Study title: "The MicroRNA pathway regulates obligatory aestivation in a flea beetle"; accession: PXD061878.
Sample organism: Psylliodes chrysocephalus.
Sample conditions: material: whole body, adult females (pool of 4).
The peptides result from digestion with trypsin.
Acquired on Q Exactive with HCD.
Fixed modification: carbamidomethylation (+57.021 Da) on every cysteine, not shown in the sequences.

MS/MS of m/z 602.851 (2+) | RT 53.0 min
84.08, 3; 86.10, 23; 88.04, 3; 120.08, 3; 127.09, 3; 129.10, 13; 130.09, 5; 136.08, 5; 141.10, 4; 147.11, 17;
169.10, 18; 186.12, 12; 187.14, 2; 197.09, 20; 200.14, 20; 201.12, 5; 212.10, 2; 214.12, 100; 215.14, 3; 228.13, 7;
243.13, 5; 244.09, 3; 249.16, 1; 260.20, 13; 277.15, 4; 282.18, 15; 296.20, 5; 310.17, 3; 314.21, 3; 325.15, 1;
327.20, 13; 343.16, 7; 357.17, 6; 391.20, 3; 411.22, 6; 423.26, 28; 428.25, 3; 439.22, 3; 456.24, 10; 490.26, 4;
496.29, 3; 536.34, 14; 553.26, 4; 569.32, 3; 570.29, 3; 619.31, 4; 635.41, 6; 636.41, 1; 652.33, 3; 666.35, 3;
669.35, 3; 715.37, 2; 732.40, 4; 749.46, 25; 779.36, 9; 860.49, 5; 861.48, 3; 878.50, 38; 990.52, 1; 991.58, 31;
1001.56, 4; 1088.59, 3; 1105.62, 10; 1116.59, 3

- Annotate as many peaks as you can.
  147.11 y(1)+ | 260.20 y(2)+ | 423.26 y(3)+ | 536.34 y(4)+ | 635.41 y(5)+ | 749.46 y(6)+ | 878.50 y(7)+ | 991.58 y(8)+ | 1105.62 y(9)+ | 214.12 b(2)+ | 327.20 b(3)+ | 456.24 b(4)+ | 570.29 b(5)+ | 669.35 b(6)+ | 129.10 y(1)-H2O+ | 130.09 y(1)-NH3+ | 860.49 y(7)-H2O+ | 861.48 y(7)-NH3+ | 1088.59 y(9)-NH3+ | 197.09 b(2)-NH3+ | 310.17 b(3)-NH3+ | 439.22 b(4)-NH3+ | 553.26 b(5)-NH3+ | 652.33 b(6)-NH3+ | 186.12 a(2)+ | 428.25 a(4)+ | 200.14 internal NI-CO | 215.14 internal IE-CO | 228.13 internal NI | 243.13 internal IE | 244.09 internal EN | 249.16 internal IY-CO | 277.15 internal IY | 325.15 internal ENV-H2O | 343.16 internal ENV | 357.17 internal NIE | 490.26 internal NVIY | 84.08 imm. K-NH3 | 86.10 imm. L/I | 136.08 imm. Y

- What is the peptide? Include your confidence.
  VNIENVIYLK
ID confidence: 0.99

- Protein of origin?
  Paramyosin (PSYICH_LOCUS13448, A0A9P0GES1), residues 224 to 233.

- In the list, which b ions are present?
  b2, b3, b4, b5 and b6.